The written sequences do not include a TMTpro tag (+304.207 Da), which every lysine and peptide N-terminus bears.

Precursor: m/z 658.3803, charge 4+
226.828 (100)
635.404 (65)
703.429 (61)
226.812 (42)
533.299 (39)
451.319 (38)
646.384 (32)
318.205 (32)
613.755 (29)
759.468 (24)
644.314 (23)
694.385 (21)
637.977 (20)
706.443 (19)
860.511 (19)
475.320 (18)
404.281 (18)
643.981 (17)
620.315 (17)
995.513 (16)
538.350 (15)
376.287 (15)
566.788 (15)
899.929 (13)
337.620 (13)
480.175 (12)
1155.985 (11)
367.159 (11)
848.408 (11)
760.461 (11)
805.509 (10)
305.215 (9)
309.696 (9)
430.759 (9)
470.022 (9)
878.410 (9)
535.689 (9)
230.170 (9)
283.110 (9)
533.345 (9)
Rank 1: NNLLTPGPDTGISLQVAPSK [0.90]
Mods: only the fixed ones
Elemental formula: C104[13C]14H198N26[15N]4O36
Error: -0.6 ppm
Cleavages seen: 9 of 19
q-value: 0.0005
Protein match: Putative flp pilus assembly protein CpaB (CpaB, Q6MRH1)
Residues: 101-120
Order not shown by the fragments: N1-N2, P6-Q15
Labelled peaks: 305.215 = cleaved tag, 309.696 = y3-NH3 2+, 318.205 = y3 2+, 367.159 = internal PGPD, 451.319 = y1, 533.299 = b2, 538.350 = y2, 635.404 = y3, 646.384 = b3, 706.443 = y4, 759.468 = b4, 805.509 = y5, 860.511 = b5

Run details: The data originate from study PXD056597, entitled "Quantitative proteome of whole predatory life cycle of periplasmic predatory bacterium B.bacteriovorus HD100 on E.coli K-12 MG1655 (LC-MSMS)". In terms of species, the sample is from Bdellovibrio bacteriovorus HD100. Conditions of this sample: strain: HD100 and K-12 MG1655; material: cell pellet; genotype: wild type; medium: Ca/HEPES buffer. Digestion was done with trypsin. Analysis was carried out on Orbitrap Fusion Lumos.